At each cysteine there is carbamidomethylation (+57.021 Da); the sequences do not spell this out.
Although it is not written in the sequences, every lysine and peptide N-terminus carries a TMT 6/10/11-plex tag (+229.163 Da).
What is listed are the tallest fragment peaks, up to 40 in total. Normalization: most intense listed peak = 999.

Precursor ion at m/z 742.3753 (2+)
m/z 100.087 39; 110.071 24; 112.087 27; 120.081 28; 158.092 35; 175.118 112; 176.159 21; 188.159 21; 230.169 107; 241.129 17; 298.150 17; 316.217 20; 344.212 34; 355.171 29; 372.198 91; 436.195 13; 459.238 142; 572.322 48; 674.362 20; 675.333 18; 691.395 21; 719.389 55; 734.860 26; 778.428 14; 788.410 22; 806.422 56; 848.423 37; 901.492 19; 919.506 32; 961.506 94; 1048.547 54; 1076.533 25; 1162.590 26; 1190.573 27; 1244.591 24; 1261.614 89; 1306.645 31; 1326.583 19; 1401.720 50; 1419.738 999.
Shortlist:
1. NDLFSLEGGM[Oxidation]R, near certain
Error: +1.4 ppm; Explained intensity: 43%; Backbone bonds with an ion: 9 of 10; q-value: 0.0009; Protein match: Uncharacterized protein (NEMVEDRAFT_v1g207973, A7S7G4); Species: Nematostella vectensis; Order not shown by the fragments: none
Assignments: 175.12 = y1, 436.20 = y4, 344.21 = b1, 459.24 = b2, 572.32 = b3, 719.39 = b4, 806.42 = b5, 919.51 = b6, 1048.55 = b7, 1162.59 = b9, 158.09 = y1-NH3, 372.20 = y4-CH4SO, 848.42 = y8-CH4SO, 961.51 = y9-CH4SO, 1076.53 = y10-CH4SO, 788.41 = b5-H2O, 901.49 = b6-H2O, 316.22 = a1, 691.40 = a4, 778.43 = a5, 112.09 = imm R-NH3, 120.08 = imm F, 230.17 = tag ion

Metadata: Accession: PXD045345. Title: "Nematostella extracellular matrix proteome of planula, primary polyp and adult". This sample is of Nematostella vectensis origin. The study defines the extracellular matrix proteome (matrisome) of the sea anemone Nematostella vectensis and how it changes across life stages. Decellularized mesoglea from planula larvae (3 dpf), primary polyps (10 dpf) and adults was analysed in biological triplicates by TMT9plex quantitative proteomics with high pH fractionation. Protease: trypsin. Tandem mass spectra were obtained on Q Exactive.